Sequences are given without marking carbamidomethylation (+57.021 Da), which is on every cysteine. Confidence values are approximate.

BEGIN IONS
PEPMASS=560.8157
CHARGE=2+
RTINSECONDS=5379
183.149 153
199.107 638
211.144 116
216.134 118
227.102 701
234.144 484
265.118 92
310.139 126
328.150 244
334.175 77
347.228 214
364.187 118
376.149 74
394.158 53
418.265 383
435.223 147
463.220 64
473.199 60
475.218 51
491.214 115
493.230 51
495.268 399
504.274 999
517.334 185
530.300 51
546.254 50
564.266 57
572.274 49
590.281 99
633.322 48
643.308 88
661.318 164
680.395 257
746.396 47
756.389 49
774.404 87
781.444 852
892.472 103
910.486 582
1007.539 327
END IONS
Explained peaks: 234.144: y_2 | 347.228: y_3 | 418.265: y_4 | 517.334: y_5 | 680.395: y_6 | 781.444: y_7 | 910.486: y_8 | 1007.539: y_9 | 504.274: y_9++ | 211.144: b_2 | 774.404: b_7 | 216.134: y_2-H2O | 892.472: y_8-H2O | 495.268: y_9-H2O++ | 756.389: b_7-H2O | 183.149: a_2 | 199.107: int(PE-CO) | 227.102: int(PE) | 265.118: int(TY) | 310.139: int(PET-H2O) | 328.150: int(PET) | 334.175: int(YVA) | 364.187: int(TYV) | 376.149: int(ETY-H2O) | 394.158: int(ETY) | 435.223: int(TYVA) | 491.214: int(PETY) | 493.230: int(ETYV) | 590.281: int(PETYV) | 661.318: int(PETYVA)
Peptide: IPETYVALSK - 99%
Modifications: none
Elemental formula: C52H85N11O16
Monoisotopic mass: 1119.6176 Da
Precursor error: -0.6 ppm
Explained intensity: 93%
Bonds covered: 8 of 9
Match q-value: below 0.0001
Measured neutral mass: 1119.617 Da

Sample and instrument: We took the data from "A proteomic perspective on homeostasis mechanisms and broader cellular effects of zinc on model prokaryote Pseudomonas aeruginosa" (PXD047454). Organism(s): Pseudomonas aeruginosa PAO1. Sample conditions: material: cells; medium: M9 minimal medium; time: 16 h (mid-log phase). Enzymatic digestion was performed using trypsin. MS used: Q Exactive.